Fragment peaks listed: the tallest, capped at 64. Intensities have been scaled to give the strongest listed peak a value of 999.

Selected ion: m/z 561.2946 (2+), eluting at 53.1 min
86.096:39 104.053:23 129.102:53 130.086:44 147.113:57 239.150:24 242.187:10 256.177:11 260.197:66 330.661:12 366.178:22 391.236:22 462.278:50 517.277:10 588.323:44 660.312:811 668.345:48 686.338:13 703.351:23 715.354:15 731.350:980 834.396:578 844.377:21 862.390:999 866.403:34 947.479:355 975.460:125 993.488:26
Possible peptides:
1. VRMSADAMLK - 0.99
Mods: none | Molecular formula: C46H84N14O14S2 | Theoretical neutral mass: 1120.5733 Da | Mass error: +1.2 ppm | Backbone bonds with an ion: 5 of 9 | Measured neutral mass: 1120.575 Da | Residues the ladder does not order: V1-R2, M3-D6
Assigned peaks: 147.113 y1+ | 260.197 y2+ | 391.236 y3+ | 462.278 y4+ | 866.403 y8+ | 256.177 b2+ | 660.312 b6+ | 330.661 b6++ | 731.350 b7+ | 366.178 b7++ | 862.390 b8+ | 129.102 y1-H2O+ | 130.086 y1-NH3+ | 242.187 y2-H2O+ | 239.150 b2-NH3+ | 844.377 b8-H2O+ | 703.351 a7+ | 834.396 a8+ | 86.096 L/I immonium | 104.053 M immonium

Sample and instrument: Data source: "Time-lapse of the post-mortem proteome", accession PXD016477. Material from Mus musculus was analysed. Dentaries cleaned, crushed, HCl-demineralised; pellet resuspended in ammonium bicarbonate/DTT/urea, trypsin digested; nano-LC C18 120 min gradient on Q Exactive, DDA top-10, label-free spectral counting. Experimental condition: strain: CBB6F1; material: mandible (dentary); genotype: wild type; treatment: post-mortem at 21 °C; time: 24 h post-mortem. Proteins were subjected to digestion with trypsin. Source instrument: Q Exactive.